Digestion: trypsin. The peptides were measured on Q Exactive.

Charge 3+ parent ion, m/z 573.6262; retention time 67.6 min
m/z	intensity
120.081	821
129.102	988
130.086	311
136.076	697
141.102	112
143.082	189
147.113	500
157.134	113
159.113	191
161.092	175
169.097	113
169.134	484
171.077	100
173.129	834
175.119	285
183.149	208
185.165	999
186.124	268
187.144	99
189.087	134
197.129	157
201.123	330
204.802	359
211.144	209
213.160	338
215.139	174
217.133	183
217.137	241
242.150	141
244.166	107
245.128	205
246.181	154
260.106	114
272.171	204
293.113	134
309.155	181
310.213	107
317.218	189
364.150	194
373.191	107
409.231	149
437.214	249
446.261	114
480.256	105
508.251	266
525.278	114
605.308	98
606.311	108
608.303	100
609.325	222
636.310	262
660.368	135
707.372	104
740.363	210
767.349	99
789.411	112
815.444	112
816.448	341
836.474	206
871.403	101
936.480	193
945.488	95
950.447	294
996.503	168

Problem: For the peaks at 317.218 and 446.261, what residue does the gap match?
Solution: Gap of 129.043 observed, consistent with residue mass 129.043 for glutamate (E).

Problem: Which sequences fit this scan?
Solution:
* IVPPNQAQMMYEAVK (confidence 0.99)

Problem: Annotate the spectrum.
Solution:
147.113 → y1 +K
246.181 → y2 +V
317.218 → y3 +A
159.113 → y3++
446.261 → y4 +E
609.325 → y5 +Y
740.363 → y6 +M
871.403 → y7 +M
213.160 → b2 +IV
310.213 → b3 +P
129.102 → y1-H2O
130.086 → y1-NH3
185.165 → a2
309.155 → PPN internal
364.150 → YEA internal
437.214 → PPNQ internal
508.251 → PPNQA internal
636.310 → PPNQAQ internal
136.076 → immonium Y

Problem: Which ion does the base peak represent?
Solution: What appears at m/z 185.165 is a2, namely the first 2 residues (IV), charge 1+, minus CO.

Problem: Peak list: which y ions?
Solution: y1, y2, y3, y4, y5, y6 and y7.

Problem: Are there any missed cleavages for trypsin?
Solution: The peptide contains none.

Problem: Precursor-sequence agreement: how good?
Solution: Computed m/z 573.6250, giving +2.1 ppm error.